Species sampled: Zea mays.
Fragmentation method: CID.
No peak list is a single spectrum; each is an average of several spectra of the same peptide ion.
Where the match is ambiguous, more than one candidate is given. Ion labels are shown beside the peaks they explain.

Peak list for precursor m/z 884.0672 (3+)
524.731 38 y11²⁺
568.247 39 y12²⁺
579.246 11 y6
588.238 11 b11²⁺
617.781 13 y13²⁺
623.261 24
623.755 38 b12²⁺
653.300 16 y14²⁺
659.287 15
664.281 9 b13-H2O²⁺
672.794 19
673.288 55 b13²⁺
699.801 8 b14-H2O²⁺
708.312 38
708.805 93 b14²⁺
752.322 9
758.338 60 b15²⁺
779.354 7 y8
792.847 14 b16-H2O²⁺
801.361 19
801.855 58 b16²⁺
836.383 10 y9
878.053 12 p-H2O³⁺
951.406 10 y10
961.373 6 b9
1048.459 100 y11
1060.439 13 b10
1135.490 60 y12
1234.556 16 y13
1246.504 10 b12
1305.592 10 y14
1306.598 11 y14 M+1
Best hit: C(+57.02)TLDGHGGYVN(+0.98)AVAVSPDGSLC(+57.02)ASGGK, probability 90%
Calculated monoisotopic mass: 2649.1799 Da